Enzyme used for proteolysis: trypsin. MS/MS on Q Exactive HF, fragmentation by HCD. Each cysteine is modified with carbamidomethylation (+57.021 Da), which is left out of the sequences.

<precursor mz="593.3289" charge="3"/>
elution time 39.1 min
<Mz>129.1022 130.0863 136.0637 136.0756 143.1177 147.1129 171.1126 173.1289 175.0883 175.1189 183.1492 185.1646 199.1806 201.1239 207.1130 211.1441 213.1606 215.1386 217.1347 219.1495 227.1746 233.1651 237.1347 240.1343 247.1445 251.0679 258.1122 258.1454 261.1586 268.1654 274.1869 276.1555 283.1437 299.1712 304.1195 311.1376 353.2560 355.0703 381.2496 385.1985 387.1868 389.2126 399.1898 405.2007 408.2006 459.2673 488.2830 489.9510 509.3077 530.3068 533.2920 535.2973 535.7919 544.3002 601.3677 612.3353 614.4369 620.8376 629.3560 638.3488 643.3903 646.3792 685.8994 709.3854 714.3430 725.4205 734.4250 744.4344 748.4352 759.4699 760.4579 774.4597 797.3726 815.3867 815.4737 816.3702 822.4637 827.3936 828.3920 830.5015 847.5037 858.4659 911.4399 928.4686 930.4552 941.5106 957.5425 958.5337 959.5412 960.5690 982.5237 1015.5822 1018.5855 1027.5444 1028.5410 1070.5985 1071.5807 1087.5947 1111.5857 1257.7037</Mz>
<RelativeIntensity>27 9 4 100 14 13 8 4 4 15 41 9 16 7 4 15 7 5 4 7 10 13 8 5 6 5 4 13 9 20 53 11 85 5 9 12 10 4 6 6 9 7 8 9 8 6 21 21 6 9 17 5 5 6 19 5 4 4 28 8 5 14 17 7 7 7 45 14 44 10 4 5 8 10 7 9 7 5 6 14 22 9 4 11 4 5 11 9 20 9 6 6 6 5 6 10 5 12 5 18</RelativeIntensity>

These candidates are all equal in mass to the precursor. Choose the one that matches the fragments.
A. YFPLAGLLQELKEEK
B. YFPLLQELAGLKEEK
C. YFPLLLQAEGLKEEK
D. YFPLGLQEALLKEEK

Candidate D: YFPLGLQEALLKEEK. b and y ions that find a matching peak: 10 for A, 10 for B, 10 for C and 15 for D.

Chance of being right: 99%
Peak identities:
129.10: y1-H2O
130.09: y1-NH3
136.08: immonium Y
147.11: y1
258.15: y2-H2O
268.17: PLG internal
276.16: y2
283.14: a2
299.17: GLQ internal
311.14: b2
381.25: PLGL internal
387.19: y3-H2O
405.20: y3
489.95: y13+++
509.31: PLGLQ internal
533.29: y4
535.30: y9-H2O++
535.79: y9-NH3++
544.30: y9++
620.84: y11-NH3++
629.36: y11++
638.35: PLGLQE internal
646.38: y5
685.90: y12++
725.42: y13-H2O++
734.43: y13++
759.47: y6
830.50: y7
959.54: y8
1087.59: y9
1257.70: y11